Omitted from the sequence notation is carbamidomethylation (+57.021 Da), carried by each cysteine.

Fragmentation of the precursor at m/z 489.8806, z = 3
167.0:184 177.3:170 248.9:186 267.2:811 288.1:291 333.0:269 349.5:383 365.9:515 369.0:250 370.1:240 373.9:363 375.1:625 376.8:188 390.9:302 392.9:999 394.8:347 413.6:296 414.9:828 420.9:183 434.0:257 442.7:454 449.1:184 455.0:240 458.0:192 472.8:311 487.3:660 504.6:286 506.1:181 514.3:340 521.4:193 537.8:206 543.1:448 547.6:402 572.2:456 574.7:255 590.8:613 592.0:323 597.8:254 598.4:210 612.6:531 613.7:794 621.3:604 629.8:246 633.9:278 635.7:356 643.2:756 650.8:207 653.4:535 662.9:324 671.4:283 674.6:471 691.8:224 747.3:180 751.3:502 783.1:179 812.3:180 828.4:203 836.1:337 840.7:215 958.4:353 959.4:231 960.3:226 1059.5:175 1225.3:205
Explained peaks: 267.2: y2 | 365.9: y3 | 633.9: y5 | 547.6: y9²⁺ | 612.6: y10²⁺ | 248.9: y2-H2O | 375.1: b4 or y6²⁺
Proposed peptides: {"SGVMSEKDHMVTM(ox)": 0.80, "SGVMSEKDHM(ox)VTM": 0.15}
Localization is not certain.
Protein match: H/ACA ribonucleoprotein complex subunit DKC1 (DKC1, O60832); Protein positions: 251-263; Organism: Homo sapiens

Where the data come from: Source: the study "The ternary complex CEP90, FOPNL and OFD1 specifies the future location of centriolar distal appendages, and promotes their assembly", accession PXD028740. organism=Homo sapiens. Proteolytic enzyme: trypsin. Measured on Orbitrap Fusion (CID). Fragment m/z values are accurate only to about 0.5.